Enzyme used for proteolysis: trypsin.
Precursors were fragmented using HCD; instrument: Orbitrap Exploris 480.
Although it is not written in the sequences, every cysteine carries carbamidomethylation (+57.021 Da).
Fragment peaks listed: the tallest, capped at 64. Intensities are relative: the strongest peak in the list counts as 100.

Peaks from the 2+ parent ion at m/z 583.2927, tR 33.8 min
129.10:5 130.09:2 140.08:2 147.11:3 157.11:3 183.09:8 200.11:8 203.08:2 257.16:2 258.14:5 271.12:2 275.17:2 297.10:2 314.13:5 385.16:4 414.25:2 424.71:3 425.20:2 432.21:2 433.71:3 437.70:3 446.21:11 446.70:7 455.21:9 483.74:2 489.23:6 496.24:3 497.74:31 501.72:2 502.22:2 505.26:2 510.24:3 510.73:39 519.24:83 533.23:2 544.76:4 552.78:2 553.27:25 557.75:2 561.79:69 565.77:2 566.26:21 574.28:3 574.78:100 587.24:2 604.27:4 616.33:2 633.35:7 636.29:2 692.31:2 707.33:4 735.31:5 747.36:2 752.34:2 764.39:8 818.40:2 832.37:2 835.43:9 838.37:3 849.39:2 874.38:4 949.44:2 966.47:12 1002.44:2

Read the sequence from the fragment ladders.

The precursor has m/z 583.2927 and charge 2+, which gives a neutral mass of 1164.571 Da.

y series | from C-terminus | start H2O + H+ (19.018):
y1 147.11: +128.09 = K
y2 275.17: +128.06 = Q
y? 633.35: +358.18 = a gap, not read here
y? 764.39: +131.04 = M
y? 835.43: +71.04 = A
y? 966.47: +131.04 = M
Subtracting the last y ion from MH+: 199.11 = a gap that fits A + Q (order open)

b ladder as read from the N-terminus, with a proton (1.007) as the base:
b? 200.11: +199.10 = a gap that fits A + Q (order open)
b? 533.23: +333.12 = a gap that fits M(+15.99) + W (order open)
b? 604.27: +71.04 = A
b? 735.31: +131.04 = M
From the last b ion to the whole peptide (MH+ - H2O): 412.26 = a gap, not read here

Between the cleavages of b 735.31 and y 275.17, by the precursor mass: 156.11 = R

Result: <199.10>MAMAMRQK, incomplete where a mass is shown.

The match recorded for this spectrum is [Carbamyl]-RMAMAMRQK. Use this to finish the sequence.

[Carbamyl]-R accounts for the 199.10 gap (calc. 199.107).
Its calculated mass is 1164.568 Da, and the precursor gives 1164.571.

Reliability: high, 85%
Labelled peaks:
129.10 → y1-H2O
130.09 → y1-NH3
147.11 → y1
200.11 → b1
257.16 → y2-H2O
258.14 → y2-NH3
275.17 → y2
314.13 → b2-NH3
385.16 → b3-NH3
414.25 → y3-NH3
437.70 → b7-NH3²⁺
446.21 → b7²⁺
483.74 → y8²⁺
501.72 → b8-NH3²⁺
510.24 → b8²⁺
533.23 → b4
574.28 → p-H2O²⁺
574.78 → p-NH3²⁺
587.24 → b5-NH3
604.27 → b5
616.33 → y5-NH3
633.35 → y5
735.31 → b6
747.36 → y6-NH3
764.39 → y6
818.40 → y7-NH3
835.43 → y7
874.38 → b7-NH3
949.44 → y8-NH3
966.47 → y8
1002.44 → b8-NH3